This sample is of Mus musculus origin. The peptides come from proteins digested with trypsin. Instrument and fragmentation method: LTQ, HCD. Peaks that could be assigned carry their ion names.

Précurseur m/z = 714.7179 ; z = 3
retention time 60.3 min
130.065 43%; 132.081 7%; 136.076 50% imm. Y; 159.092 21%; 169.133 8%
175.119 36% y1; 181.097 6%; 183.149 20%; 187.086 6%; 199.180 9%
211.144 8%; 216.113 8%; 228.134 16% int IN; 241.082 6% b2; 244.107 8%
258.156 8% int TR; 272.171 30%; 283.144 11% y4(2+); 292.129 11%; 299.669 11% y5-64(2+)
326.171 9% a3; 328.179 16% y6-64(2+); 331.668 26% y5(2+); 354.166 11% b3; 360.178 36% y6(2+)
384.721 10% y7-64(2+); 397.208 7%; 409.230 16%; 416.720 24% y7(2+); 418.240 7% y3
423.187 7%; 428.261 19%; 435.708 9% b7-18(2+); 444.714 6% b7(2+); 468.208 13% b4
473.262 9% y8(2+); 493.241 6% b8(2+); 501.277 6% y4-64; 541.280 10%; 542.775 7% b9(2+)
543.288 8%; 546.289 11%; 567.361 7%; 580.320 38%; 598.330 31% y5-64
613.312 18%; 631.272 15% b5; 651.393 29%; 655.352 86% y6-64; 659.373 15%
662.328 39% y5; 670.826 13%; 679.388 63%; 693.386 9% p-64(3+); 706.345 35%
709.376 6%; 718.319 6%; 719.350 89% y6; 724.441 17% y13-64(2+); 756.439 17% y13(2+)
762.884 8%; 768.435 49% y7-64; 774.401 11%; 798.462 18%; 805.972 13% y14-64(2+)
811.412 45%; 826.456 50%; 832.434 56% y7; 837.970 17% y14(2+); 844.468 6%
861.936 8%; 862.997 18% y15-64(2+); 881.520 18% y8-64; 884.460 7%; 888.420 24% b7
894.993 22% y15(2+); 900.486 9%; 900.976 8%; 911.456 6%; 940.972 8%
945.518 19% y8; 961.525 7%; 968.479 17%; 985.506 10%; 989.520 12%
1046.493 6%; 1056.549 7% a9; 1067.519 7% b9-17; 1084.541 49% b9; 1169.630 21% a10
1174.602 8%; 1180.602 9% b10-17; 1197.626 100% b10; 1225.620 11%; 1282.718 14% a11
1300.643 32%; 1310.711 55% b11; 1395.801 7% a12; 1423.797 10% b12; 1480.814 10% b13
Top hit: [Gln->pyro-Glu]-QEINYTRPVIILGPM[Oxidation]KDR, near certain
Monoisotopic mass: 2141.1303 Da
Error: +0.7 ppm
Bonds covered: 14 of 17
From protein: Disks large homolog 2 (Dlg2, Q91XM9)
Position in protein: 657-674
Precursor neutral mass: 2141.132 Da